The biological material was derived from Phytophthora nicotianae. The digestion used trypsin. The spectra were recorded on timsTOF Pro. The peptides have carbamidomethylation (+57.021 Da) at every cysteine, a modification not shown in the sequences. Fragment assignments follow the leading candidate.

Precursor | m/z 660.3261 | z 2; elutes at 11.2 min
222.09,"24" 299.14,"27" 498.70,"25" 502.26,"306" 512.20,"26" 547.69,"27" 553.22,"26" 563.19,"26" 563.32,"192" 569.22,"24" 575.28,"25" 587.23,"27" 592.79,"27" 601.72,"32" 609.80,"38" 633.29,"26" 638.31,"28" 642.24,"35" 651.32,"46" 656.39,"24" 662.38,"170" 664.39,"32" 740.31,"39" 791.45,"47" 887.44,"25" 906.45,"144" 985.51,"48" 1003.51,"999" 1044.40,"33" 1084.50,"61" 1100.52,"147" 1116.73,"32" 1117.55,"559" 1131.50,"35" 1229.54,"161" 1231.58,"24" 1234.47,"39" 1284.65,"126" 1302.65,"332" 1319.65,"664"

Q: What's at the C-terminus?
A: R (arginine).

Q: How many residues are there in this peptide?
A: 12 residues in total.

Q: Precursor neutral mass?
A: From (m/z − 1.00728) × 2 we get 1318.638 Da.

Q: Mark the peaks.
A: y5 at 563.32 | y8 +DEV at 906.45 | y9 +P at 1003.51 | y9²⁺ at 502.26 | y10 +N at 1117.55 | y11²⁺ +T at 609.80 | y10-NH3 at 1100.52 | b3-H2O at 299.14 | b5-NH3 at 512.20 | b7-NH3 at 740.31 | p-H2O²⁺ at 651.32 | p at 1319.65

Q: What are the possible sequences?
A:
1. TTNPDEVSTTVR (99%)

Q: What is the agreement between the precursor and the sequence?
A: From the calculated m/z, 660.3255, an error of +0.9 ppm follows.